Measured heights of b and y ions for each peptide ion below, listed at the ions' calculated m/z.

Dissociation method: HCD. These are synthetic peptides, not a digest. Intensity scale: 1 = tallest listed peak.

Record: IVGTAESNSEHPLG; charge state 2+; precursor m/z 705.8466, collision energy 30
#1 213.160|0.57 [b2]
#2 270.181|0.17 [b3]
#3 286.176|0.24 [y3]
#4 371.229|0.06 [b4]
#5 423.235|0.13 [y4]
#6 552.278|0.05 [y5]
#7 599.770|0.04 [y12^2+]
#8 639.310|0.09 [y6]
#9 649.305|0.10 [y13^2+]
#10 753.353|0.08 [y7]
#11 840.385|0.36 [y8]
#12 969.427|0.34 [y9]
#13 1040.464|0.36 [y10]
#14 1125.517|0.05 [b11]
#15 1141.512|0.10 [y11]
#16 1198.533|1.00 [y12]
#17 1297.602|0.07 [y13]

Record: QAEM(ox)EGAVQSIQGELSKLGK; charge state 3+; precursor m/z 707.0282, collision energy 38
#1 147.113|0.22 [y1]
#2 200.103|0.16 [b2]
#3 204.134|0.52 [y2]
#4 317.218|0.56 [y3]
#5 329.146|0.11 [b3]
#6 416.250|0.03 [y8^2+]
#7 445.313|0.36 [y4]
#8 476.181|0.05 [b4]
#9 480.280|0.04 [y9^2+]
#10 532.345|0.62 [y5]
#11 605.224|0.17 [b5]
#12 645.429|0.43 [y6]
#13 662.245|0.16 [b6]
#14 733.282|0.50 [b7]
#15 774.472|0.16 [y7]
#16 831.493|1.00 [y8]
#17 832.351|0.15 [b8]
#18 959.552|0.48 [y9]
#19 1072.636|0.13 [y10]
#20 1159.668|0.28 [y11]
#21 1287.727|0.09 [y12]

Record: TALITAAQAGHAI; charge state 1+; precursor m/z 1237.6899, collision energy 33
#1 173.092|0.37 [b2]
#2 286.176|1.00 [b3]
#3 340.198|0.86 [y3]
#4 397.219|0.49 [y4]
#5 399.260|0.44 [b4]
#6 468.257|0.71 [y5]
#7 500.308|0.20 [b5]
#8 571.345|0.52 [b6]
#9 596.315|0.28 [y6]
#10 642.382|0.55 [b7]
#11 667.352|0.59 [y7]
#12 738.389|0.29 [y8]
#13 839.437|0.34 [y9]
#14 841.478|0.39 [b9]
#15 1035.558|0.89 [b11]
#16 1106.595|0.65 [b12]

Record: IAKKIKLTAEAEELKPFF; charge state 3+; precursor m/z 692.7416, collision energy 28
#1 166.086|0.30 [y1]
#2 185.128|0.19 [b2]
#3 313.155|0.17 [y2]
#4 313.223|0.05 [b3]
#5 341.752|0.03 [b6^2+]
#6 398.294|0.05 [b7^2+]
#7 410.207|1.00 [y3]
#8 441.318|0.11 [b4]
#9 448.818|0.14 [b8^2+]
#10 484.337|0.32 [b9^2+]
#11 538.302|0.29 [y4]
#12 548.858|0.57 [b10^2+]
#13 554.402|0.15 [b5]
#14 555.279|0.02 [y9^2+]
#15 584.377|0.55 [b11^2+]
#16 648.898|0.38 [b12^2+]
#17 651.386|0.24 [y5]
#18 682.497|0.05 [b6]
#19 713.419|0.60 [b13^2+]
#20 761.911|0.06 [y13^2+]
#21 769.961|0.46 [b14^2+]
#22 780.429|0.30 [y6]
#23 795.581|0.09 [b7]
#24 818.453|0.12 [y14^2+]
#25 834.009|0.32 [b15^2+]
#26 882.501|0.29 [y15^2+]
#27 896.629|0.05 [b8]
#28 909.472|0.31 [y7]
#29 946.548|0.21 [y16^2+]
#30 956.069|0.17 [b17^2+]
#31 967.666|0.04 [b9]
#32 980.509|0.32 [y8]
#33 982.067|0.11 [y17^2+]
#34 1096.709|0.07 [b10]
#35 1109.551|0.15 [y9]
#36 1167.746|0.04 [b11]
#37 1281.636|0.04 [y11]
#38 1296.789|0.03 [b12]
#39 1425.831|0.07 [b13]
#40 1538.915|0.03 [b14]

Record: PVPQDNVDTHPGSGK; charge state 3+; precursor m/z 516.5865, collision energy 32
#1 147.113|0.19 [y1]
#2 197.128|0.37 [b2]
#3 342.177|0.15 [y7^2+]
#4 348.188|0.06 [y4]
#5 445.241|0.69 [y5]
#6 563.760|0.06 [y11^2+]
#7 627.789|0.11 [y12^2+]
#8 676.315|1.00 [y13^2+]
#9 683.347|0.14 [y7]
#10 798.374|0.20 [y8]
#11 1011.485|0.05 [y10]
#12 1126.512|0.16 [y11]
#13 1254.571|0.05 [y12]

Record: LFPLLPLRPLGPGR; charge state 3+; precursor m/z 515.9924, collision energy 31
#1 175.119|0.01 [y1]
#2 261.160|0.06 [b2]
#3 358.213|0.01 [b3]
#4 386.215|0.01 [y4]
#5 433.272|0.01 [y8^2+]
#6 471.297|0.01 [b4]
#7 481.798|0.43 [y9^2+]
#8 538.340|0.36 [y10^2+]
#9 594.882|0.22 [y11^2+]
#10 596.352|0.02 [y6]
#11 643.409|1.00 [y12^2+]
#12 716.943|0.02 [y13^2+]
#13 962.589|0.01 [y9]

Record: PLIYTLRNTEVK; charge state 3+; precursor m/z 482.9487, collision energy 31
#1 147.113|0.14 [y1]
#2 211.144|0.16 [b2]
#3 480.777|0.02 [y8^2+]
#4 487.292|0.05 [b4]
#5 601.332|0.03 [b10^2+]
#6 618.851|1.00 [y10^2+]
#7 650.867|0.13 [b11^2+]
#8 675.393|0.42 [y11^2+]

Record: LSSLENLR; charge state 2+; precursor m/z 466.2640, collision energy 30
#1 175.119|0.10 [y1]
#2 201.123|0.35 [b2]
#3 266.148|0.01 [y4^2+]
#4 288.155|0.03 [b3]
#5 288.203|0.03 [y2]
#6 322.690|0.03 [y5^2+]
#7 366.206|0.02 [y6^2+]
#8 402.246|0.16 [y3]
#9 409.722|0.02 [y7^2+]
#10 531.289|0.46 [y4]
#11 644.373|0.24 [y5]
#12 731.405|1.00 [y6]
#13 818.437|0.82 [y7]

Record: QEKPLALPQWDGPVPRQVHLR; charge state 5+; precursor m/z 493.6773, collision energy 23
#1 175.119|0.01 [y1]
#2 258.108|0.01 [b2]
#3 288.203|0.01 [y2]
#4 302.519|0.01 [y7^3+]
#5 334.192|0.03 [b6^2+]
#6 367.893|0.03 [y9^3+]
#7 386.203|0.01 [b3]
#8 386.900|0.15 [y10^3+]
#9 390.734|0.11 [b7^2+]
#10 425.242|0.03 [y11^3+]
#11 439.261|0.02 [b8^2+]
#12 453.275|0.16 [y7^2+]
#13 483.256|0.01 [b4]
#14 487.269|0.06 [y12^3+]
#15 502.809|0.02 [y8^2+]
#16 503.290|0.06 [b9^2+]
#17 529.955|0.03 [y13^3+]
#18 551.336|0.12 [y9^2+]
#19 562.306|1.00 [y14^3+]
#20 579.846|0.36 [y10^2+]
#21 596.330|0.02 [b10^2+]
#22 596.340|0.02 [b5]
#23 600.001|0.02 [y15^3+]
#24 637.360|0.22 [y11^2+]
#25 667.377|0.14 [b6]
#26 682.354|0.01 [b12^2+]
#27 730.399|0.23 [y12^2+]
#28 780.461|0.13 [b7]
#29 794.429|0.04 [y13^2+]
#30 842.955|0.01 [y14^2+]
#31 1005.573|0.01 [b9]

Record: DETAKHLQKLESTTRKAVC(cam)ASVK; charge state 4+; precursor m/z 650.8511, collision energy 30
#1 147.113|0.93 [y1]
#2 245.077|0.54 [b2]
#3 246.181|0.22 [y2]
#4 346.124|0.10 [b3]
#5 404.250|0.09 [y4]
#6 462.233|0.11 [b8^2+]
#7 526.280|0.26 [b9^2+]
#8 560.319|0.11 [y10^2+]
#9 582.822|0.19 [b10^2+]
#10 640.363|0.47 [y17^3+]
#11 647.344|0.29 [b11^2+]
#12 654.359|0.21 [y12^2+]
#13 686.049|0.44 [y18^3+]
#14 718.880|0.73 [y13^2+]
#15 734.387|0.11 [y7]
#16 752.427|0.33 [y20^3+]
#17 775.422|0.83 [y14^2+]
#18 786.109|1.00 [y21^3+]
#19 795.400|0.15 [b7]
#20 818.764|0.16 [b22^3+]
#21 839.469|0.45 [y15^2+]
#22 903.499|0.28 [y16^2+]
#23 960.041|0.14 [y17^2+]

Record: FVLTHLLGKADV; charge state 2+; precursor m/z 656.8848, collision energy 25
#1 118.086|0.04 [y1]
#2 233.113|0.08 [y2]
#3 247.144|0.34 [b2]
#4 304.150|0.07 [y3]
#5 360.228|0.09 [b3]
#6 426.751|0.09 [y8^2+]
#7 432.245|0.07 [y4]
#8 461.276|0.09 [b4]
#9 477.274|0.16 [y9^2+]
#10 489.267|0.26 [y5]
#11 505.313|0.14 [b9^2+]
#12 533.816|0.43 [y10^2+]
#13 540.832|0.36 [b10^2+]
#14 583.351|0.10 [y11^2+]
#15 598.335|1.00 [b5]
#16 598.345|1.00 [b11^2+]
#17 602.351|0.21 [y6]
#18 711.419|0.20 [b6]
#19 715.435|0.19 [y7]
#20 824.503|0.21 [b7]
#21 852.494|0.21 [y8]
#22 881.524|0.06 [b8]
#23 953.541|0.19 [y9]
#24 1009.619|0.10 [b9]
#25 1066.625|0.17 [y10]
#26 1080.656|0.04 [b10]

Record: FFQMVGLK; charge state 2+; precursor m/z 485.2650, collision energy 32
#1 147.113|0.22 [y1]
#2 260.197|0.08 [y2]
#3 295.144|0.19 [b2]
#4 317.218|0.43 [y3]
#5 338.197|0.01 [y6^2+]
#6 411.731|0.06 [y7^2+]
#7 416.287|0.35 [y4]
#8 423.203|0.09 [b3]
#9 547.327|0.50 [y5]
#10 554.243|0.01 [b4]
#11 675.386|1.00 [y6]
#12 822.454|0.57 [y7]

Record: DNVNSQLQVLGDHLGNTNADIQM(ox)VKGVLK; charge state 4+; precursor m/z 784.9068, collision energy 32
#1 147.113|1.00 [y1]
#2 230.077|0.41 [b2]
#3 260.197|0.48 [y2]
#4 329.146|0.51 [b3]
#5 416.287|0.53 [y4]
#6 443.188|0.13 [b4]
#7 459.776|0.23 [y8^2+]
#8 516.318|0.52 [y9^2+]
#9 530.221|0.19 [b5]
#10 544.382|0.39 [y5]
#11 573.831|0.12 [y10^2+]
#12 609.350|0.12 [y11^2+]
#13 643.450|0.22 [y6]
#14 676.018|0.29 [y19^3+]
#15 713.712|0.36 [y20^3+]
#16 746.735|0.31 [y21^3+]
#17 767.386|0.35 [b14^2+]
#18 789.421|0.56 [y22^3+]
#19 790.486|0.38 [y7]
#20 802.427|0.41 [y15^2+]
#21 827.116|0.36 [y23^3+]
#22 898.813|0.32 [y25^3+]
#23 918.544|0.34 [y8]
#24 927.499|0.39 [y17^2+]
#25 1070.065|0.60 [y20^2+]
#26 1119.599|0.58 [y21^2+]
#27 1146.655|0.22 [y10]
#28 1183.628|0.37 [y22^2+]
#29 1240.171|0.27 [y23^2+]